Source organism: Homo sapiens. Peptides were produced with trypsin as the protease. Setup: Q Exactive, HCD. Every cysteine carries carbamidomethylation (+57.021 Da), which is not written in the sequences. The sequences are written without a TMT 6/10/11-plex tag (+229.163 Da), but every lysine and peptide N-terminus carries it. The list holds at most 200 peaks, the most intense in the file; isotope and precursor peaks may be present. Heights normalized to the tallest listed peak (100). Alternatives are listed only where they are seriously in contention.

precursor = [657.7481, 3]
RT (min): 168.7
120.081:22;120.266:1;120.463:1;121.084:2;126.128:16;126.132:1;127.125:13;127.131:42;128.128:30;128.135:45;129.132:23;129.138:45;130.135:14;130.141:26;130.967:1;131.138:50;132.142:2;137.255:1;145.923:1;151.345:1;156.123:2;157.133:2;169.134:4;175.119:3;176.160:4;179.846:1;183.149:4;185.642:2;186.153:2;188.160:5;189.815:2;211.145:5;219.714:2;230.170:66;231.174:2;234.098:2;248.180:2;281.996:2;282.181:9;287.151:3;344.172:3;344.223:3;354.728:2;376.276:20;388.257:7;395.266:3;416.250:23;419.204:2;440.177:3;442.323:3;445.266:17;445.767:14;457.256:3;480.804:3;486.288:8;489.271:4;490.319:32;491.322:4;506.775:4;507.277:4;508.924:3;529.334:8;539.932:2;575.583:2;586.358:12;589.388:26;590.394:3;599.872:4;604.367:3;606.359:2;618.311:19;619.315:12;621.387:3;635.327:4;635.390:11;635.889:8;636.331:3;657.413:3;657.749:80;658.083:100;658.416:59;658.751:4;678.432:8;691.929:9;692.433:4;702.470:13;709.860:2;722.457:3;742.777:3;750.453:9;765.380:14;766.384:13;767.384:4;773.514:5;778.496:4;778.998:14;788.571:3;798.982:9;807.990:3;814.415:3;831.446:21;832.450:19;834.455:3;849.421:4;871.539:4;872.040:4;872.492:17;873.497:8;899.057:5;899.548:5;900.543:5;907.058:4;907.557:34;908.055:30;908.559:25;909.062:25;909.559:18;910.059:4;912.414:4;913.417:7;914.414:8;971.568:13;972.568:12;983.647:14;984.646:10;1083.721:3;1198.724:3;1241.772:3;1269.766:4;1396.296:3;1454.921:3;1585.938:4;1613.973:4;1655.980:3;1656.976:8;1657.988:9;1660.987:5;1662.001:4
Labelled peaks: 120.081 (immonium F); 121.084 (immonium F iso1); 126.128 (reporter ion); 126.132 (reporter ion); 127.125 (reporter ion); 127.131 (reporter ion); 128.128 (reporter ion); 128.135 (reporter ion); 129.132 (reporter ion); 129.138 (reporter ion); 130.135 (reporter ion); 130.141 (reporter ion); 131.138 (reporter ion); 132.142 (reporter ion iso1); 183.149 (int(PL-28)); 211.145 (int(PL)); 230.170 (tag ion); 231.174 (tag ion iso1); 282.181 (int(PLA)); 376.276 (y1); 388.257 (a1); 395.266 (int(PLAI)); 416.250 (b1); 445.266 (b5^2); 445.767 (b5^2 iso1); 486.288 (b6-17^2); 490.319 (y2); 491.322 (y2 iso1); 529.334 (b2); 586.358 (b3); 589.388 (y3); 590.394 (y3 iso1); 599.872 (b8^2); 635.390 (b9^2); 635.889 (b9^2 iso1); 657.749 (parent^3); 658.083 (parent^3 iso1); 658.416 (parent^3 iso2); 658.751 (parent^3 iso3); 691.929 (b10^2); 692.433 (b10^2 iso1); 702.470 (y4); 773.514 (y5); 778.496 (y12^2); 872.492 (b5-17); 873.497 (b5-17 iso1); 971.568 (b6-17); 972.568 (b6-17 iso1); 983.647 (y7); 984.646 (y7 iso1); 1198.724 (b8); 1241.772 (a9); 1269.766 (b9)
Best match: WLGFRVPLAIVNK, 0.99
PTMs: only the fixed ones
Calculated monoisotopic mass: 1970.2235 Da
Explained intensity: 66%
Bond coverage: 10 of 12
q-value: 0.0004
From protein: Cytoplasmic dynein 1 heavy chain 1 (DYNC1H1, Q14204)
Precursor neutral mass: 1970.222 Da
Residues whose order the peaks leave open: F4-R5, P7-L8